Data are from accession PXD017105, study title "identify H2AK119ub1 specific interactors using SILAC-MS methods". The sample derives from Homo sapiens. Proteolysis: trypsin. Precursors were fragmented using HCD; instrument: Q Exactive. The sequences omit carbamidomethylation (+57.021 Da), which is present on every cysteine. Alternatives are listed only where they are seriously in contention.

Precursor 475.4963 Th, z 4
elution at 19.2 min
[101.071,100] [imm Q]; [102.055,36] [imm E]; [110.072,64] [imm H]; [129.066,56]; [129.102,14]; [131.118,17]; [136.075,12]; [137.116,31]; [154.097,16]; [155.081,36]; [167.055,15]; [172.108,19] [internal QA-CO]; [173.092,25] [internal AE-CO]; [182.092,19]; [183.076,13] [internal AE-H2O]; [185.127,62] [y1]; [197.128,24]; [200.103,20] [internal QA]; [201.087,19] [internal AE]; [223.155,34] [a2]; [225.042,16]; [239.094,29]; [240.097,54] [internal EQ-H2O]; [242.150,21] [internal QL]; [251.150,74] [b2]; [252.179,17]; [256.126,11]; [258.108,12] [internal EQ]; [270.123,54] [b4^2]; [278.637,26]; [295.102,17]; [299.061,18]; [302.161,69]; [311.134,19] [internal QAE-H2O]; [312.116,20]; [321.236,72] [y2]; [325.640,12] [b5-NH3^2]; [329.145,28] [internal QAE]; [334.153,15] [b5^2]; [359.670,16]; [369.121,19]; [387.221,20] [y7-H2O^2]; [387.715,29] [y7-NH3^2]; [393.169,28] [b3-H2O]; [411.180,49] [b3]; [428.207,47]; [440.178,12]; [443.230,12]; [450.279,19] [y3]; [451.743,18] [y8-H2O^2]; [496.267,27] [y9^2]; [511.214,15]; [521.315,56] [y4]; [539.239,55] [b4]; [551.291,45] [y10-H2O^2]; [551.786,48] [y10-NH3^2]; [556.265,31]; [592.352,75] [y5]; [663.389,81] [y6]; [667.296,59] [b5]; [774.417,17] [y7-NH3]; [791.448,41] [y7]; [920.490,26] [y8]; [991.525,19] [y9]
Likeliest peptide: HLCQQLQAEQAAAEK[Label:13C(6)15N(2)]R[Label:13C(6)15N(4)]
Assignment confidence: confident
Calculated monoisotopic mass: 1897.9547 Da
Error: +0.7 ppm
Bond coverage: 13 of 15
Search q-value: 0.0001
Protein's organism: Homo sapiens
Measured neutral mass: 1897.956 Da
Stretches of unproven order: H1-L2, L6-Q7